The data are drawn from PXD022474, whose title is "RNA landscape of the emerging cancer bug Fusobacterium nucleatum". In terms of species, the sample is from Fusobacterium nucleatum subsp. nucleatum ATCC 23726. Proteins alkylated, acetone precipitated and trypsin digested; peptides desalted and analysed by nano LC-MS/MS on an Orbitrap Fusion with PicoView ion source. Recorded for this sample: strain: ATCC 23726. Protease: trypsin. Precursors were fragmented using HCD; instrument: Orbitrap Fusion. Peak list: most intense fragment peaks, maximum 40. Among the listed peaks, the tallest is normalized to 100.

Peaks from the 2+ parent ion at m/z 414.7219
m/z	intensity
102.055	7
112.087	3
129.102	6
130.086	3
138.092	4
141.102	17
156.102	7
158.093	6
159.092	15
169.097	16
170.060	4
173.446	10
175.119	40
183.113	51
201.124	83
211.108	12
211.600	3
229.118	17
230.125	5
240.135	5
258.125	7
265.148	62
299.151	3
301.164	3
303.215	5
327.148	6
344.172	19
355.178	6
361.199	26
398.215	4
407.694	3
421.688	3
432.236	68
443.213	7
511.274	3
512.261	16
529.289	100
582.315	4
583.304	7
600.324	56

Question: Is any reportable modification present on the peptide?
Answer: No, nothing to report.

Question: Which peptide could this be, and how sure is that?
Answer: EVAPAWR, probability 0.99

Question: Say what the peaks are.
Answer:
y1: 175.119
y2: 361.199
y3: 432.236
y4: 529.289
y4^2: 265.148
y5: 600.324
b2: 229.118
y1-NH3: 158.093
y2-NH3: 344.172
y4-H2O: 511.274
y4-NH3: 512.261
y5-NH3: 583.304
b2-H2O: 211.108
a1: 102.055
a2: 201.124
int(AP-CO): 141.102
int(AP): 169.097
int(APA): 240.135
int(AW): 258.125
int(PAW): 355.178
imm R-NH3: 112.087
imm W: 159.092

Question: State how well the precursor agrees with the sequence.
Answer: m/z (calc) = 414.7218; error = +0.3 ppm.

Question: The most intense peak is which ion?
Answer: Ion y4 is the peak at m/z 529.289: the last 4 residues (PAWR), charge 1+.